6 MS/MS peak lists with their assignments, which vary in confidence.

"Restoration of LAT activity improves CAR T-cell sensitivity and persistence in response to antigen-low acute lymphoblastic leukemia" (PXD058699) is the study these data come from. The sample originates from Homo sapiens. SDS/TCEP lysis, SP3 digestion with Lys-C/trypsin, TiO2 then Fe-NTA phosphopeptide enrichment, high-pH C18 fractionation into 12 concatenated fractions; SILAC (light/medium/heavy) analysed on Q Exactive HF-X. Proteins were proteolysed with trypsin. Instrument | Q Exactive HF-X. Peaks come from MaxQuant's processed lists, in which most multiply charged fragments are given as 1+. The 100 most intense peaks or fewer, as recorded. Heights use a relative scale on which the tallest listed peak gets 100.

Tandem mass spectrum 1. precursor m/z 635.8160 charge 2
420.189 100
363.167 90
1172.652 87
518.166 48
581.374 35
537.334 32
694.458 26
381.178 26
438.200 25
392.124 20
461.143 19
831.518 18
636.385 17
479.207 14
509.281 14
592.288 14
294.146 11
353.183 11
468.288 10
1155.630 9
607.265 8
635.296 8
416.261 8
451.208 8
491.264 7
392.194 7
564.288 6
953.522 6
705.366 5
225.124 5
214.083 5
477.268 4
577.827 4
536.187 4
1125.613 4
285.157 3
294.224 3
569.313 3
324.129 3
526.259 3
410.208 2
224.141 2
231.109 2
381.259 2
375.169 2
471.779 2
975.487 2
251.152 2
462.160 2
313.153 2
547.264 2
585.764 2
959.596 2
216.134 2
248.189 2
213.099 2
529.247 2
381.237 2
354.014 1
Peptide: GSS(ph)QHILSSLR(+6), more likely than not, 65%; or GS(ph)SQHILSSLR(+6), less likely, 35%
Source protein: Nischarin (NISCH, Q9Y2I1)
Explained peaks (best match): 214.083 b3-H3PO4, 294.224 y2, 353.183 b7-H3PO4++, 381.259 y3, 416.261 y7++, 468.288 y4, 471.779 y8-NH3++, 479.207 b5-H3PO4, 581.374 y5, 592.288 b6-H3PO4, 694.458 y6, 705.366 b7-H3PO4, 831.518 y7

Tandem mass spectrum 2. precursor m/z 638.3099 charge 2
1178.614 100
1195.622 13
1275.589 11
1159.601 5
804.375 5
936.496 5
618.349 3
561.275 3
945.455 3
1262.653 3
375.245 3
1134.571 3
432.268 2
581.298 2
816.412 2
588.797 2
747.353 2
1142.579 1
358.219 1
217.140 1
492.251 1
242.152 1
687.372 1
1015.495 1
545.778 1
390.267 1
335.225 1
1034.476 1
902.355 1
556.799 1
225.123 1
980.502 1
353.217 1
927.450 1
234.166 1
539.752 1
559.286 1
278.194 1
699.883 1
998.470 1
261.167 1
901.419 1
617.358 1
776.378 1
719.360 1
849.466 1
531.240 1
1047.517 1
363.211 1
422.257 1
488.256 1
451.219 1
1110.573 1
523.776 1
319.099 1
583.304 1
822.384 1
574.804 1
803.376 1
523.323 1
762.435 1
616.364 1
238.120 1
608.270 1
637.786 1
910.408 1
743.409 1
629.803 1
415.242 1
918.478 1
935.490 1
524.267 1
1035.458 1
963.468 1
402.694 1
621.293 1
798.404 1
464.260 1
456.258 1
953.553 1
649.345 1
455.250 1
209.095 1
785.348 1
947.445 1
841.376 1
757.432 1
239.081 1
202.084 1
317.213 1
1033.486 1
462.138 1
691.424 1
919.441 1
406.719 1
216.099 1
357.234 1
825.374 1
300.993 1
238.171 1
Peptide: no confident match

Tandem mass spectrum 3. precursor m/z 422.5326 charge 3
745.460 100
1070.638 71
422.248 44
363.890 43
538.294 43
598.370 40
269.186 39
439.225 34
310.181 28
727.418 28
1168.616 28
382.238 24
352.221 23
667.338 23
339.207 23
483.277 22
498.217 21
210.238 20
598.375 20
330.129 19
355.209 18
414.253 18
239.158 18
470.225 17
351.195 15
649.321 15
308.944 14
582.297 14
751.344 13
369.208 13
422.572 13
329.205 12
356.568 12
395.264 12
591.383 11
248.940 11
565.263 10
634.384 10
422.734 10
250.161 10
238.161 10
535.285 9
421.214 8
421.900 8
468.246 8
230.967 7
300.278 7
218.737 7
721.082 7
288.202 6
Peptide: R(+6)S(ph)PAWNETGR(+6), highly likely, 90%
Chemical formula: C37[13C]12H77N18O19P
Calculated monoisotopic mass: 1264.5753 Da
Backbone bonds with an ion: 6 of 9
Source protein: Trinucleotide repeat-containing gene 6B protein (TNRC6B, Q9UPQ9)
Explained peaks: 238.161 y2, 329.205 b3-H3PO4, 330.129 b2, 339.207 y3, 468.246 y4, 470.225 a4, 498.217 b4, 565.263 y5-NH3, 582.297 y5, 751.344 y6-NH3

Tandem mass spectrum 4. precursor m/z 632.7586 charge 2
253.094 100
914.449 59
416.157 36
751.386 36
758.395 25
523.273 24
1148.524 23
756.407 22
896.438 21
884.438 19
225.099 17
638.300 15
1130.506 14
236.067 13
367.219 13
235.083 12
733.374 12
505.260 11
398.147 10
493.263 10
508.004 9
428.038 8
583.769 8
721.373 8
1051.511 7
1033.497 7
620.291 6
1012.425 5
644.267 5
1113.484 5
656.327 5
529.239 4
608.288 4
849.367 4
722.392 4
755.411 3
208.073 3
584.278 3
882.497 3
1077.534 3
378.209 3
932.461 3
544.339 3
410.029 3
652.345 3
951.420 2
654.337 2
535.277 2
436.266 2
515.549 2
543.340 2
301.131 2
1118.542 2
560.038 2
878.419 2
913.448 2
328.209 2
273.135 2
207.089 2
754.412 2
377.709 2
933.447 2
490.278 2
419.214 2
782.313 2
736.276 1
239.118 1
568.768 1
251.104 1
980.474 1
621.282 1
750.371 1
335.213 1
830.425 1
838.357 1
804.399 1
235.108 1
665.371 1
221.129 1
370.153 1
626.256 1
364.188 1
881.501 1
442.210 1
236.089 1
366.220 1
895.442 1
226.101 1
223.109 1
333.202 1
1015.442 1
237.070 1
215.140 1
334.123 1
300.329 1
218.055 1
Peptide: DHYLDS(ph)SWR(+6), about even, 55%; or DHYLDSS(ph)WR(+6), about even, 45%
Source protein: Deubiquitinase MYSM1 (MYSM1, Q5VVJ2)
Explained peaks (best match): 225.099 a2, 226.101 a2 13C, 235.083 b2-H2O, 236.089 b2-H2O 13C, 253.094 b2, 273.135 int(HY-CO), 301.131 int(HY), 367.219 y2, 398.147 b3-H2O, 416.157 b3, 523.273 y4-H3PO4, 529.239 b4, 583.769 parent-H3PO4++, 626.256 b5-H2O, 638.300 y5-H3PO4, 644.267 b5, 736.276 y5, 751.386 y6-H3PO4, 849.367 y6, 914.449 y7-H3PO4, 1012.425 y7, 1051.511 y8-H3PO4

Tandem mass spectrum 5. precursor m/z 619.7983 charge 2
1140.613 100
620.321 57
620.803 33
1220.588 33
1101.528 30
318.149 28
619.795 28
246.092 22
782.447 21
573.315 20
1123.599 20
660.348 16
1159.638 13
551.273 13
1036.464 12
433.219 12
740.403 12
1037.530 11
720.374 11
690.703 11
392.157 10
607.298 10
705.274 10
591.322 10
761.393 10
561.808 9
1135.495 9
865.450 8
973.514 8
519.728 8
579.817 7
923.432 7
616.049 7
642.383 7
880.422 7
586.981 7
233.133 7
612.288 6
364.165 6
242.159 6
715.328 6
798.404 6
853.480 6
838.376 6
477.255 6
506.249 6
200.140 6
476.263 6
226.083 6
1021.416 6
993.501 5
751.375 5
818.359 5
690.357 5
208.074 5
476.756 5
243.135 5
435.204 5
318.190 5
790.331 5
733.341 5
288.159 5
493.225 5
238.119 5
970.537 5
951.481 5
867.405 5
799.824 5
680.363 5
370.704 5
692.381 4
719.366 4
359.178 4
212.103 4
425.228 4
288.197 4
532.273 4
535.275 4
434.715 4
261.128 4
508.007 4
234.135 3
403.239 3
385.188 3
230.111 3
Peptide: MNIAS(ph)PGTVHK(+4), less likely, 35%
Explained peaks: 246.092 b2, 288.197 y2, 359.178 b3, 619.795 parent++, 642.383 y6, 782.447 y8-H3PO4, 880.422 y8, 993.501 y9

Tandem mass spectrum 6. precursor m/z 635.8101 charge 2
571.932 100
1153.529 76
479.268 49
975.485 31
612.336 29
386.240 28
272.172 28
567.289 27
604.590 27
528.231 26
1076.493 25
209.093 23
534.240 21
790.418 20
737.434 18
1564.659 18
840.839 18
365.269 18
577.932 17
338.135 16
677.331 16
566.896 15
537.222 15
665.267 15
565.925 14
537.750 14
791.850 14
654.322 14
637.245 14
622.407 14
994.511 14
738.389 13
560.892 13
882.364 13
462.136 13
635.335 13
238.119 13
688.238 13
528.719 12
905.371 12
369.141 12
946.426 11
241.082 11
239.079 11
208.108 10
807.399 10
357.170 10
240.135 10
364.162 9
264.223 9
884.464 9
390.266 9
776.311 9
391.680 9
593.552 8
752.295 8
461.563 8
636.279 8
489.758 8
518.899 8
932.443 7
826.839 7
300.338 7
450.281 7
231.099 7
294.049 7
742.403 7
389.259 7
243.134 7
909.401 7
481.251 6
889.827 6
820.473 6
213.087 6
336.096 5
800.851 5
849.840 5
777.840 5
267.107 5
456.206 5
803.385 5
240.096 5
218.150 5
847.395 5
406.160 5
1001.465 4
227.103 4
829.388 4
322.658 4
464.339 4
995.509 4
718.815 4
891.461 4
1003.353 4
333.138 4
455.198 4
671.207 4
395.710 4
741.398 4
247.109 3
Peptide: EEQM(ox)DGTVTLK(+4), highly likely, 90%
Chemical formula: C51H83[2H]4N13O22S
Calculated monoisotopic mass: 1269.6060 Da
Backbone bonds with an ion: 6 of 10
Source protein: DNA damage-binding protein 1 (DDB1, Q16531)
Explained peaks: 231.099 a2, 241.082 b2-H2O, 264.223 y2, 365.269 y3, 369.141 b3-H2O, 464.339 y4, 622.407 y6, 737.434 y7, 820.473 y8-CH4SO, 884.464 y8, 994.511 y9-H2O, 995.509 y9-H2O 13C